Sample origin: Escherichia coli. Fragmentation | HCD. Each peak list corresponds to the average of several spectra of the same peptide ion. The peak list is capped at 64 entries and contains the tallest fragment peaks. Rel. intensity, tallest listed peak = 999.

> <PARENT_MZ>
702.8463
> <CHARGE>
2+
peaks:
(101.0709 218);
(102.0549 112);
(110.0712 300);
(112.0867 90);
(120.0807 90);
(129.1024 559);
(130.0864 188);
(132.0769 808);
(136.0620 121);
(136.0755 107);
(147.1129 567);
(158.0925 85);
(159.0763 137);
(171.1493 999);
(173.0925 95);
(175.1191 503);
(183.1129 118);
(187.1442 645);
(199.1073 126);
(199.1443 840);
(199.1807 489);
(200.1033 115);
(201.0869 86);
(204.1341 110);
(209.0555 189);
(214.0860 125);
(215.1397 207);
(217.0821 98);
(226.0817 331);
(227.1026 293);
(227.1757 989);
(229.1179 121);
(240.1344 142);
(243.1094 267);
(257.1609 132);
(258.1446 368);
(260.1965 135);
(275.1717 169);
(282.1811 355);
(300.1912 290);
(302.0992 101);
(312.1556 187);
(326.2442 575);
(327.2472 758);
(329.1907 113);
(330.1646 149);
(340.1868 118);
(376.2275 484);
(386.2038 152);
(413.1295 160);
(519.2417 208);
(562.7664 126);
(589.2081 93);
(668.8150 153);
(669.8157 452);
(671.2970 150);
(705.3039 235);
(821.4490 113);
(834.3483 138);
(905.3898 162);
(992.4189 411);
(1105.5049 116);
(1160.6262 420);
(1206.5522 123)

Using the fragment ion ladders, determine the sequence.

With a charge of 2+, the precursor at m/z 702.8463 amounts to 1403.678 Da as a neutral molecule.

From a start of water plus a proton (19.018), the y ions read from the C-terminal end:
y1 147.1129: +128.0951 = K
y2 275.1717: +128.0588 = Q
y4 519.2417: +244.0700 = perhaps D + E, or M(+15.99) + P (order unknown)
y ion 705.3039: +186.0622 = perhaps W, or A + D, or E + G (order unknown)
y ion 834.3483: +129.0444 = E
y ion 905.3898: +71.0415 = A
y ion 992.4189: +87.0291 = S
y ion 1105.5049: +113.0860 = L/I
y ion 1206.5522: +101.0473 = T
How far from the last y ion to MH+? 198.13 = maybe V + V

Here is the b series, read from the N-terminus and starting from a proton (1.007):
b2 199.1443: +198.1370 = maybe V + V
b3 300.1912: +101.0469 = T

Result: <198.1370>TLSAE<186.0622><244.0700>QK, incomplete where a mass is shown. Mass does not tell L from I, so L stands for either.

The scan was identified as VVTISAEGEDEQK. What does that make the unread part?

198.1370 = VV (calculated 198.137)
186.0622 = GE (calculated 186.064)
244.0700 = DE (calculated 244.070)
Whole peptide: calculated 1403.678 Da, measured 1403.678.

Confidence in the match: 0.99
Interpreted peaks:
| m/z | ion |
|---|---|
| 101.07 | immonium Q |
| 102.05 | immonium E |
| 129.10 | y1-H2O |
| 130.09 | y1-NH3 |
| 147.11 | y1 |
| 171.15 | a2 |
| 199.14 | b2 |
| 257.16 | y2-H2O |
| 258.14 | y2-NH3 |
| 275.17 | y2 |
| 282.18 | b3-H2O |
| 300.19 | b3 |
| 302.10 | int. GED |
| 386.20 | y3-H2O |
| 519.24 | y4 |
| 705.30 | y6 |
| 834.35 | y7 |
| 905.39 | y8 |
| 992.42 | y9 |
| 1105.50 | y10 |
| 1206.55 | y11 |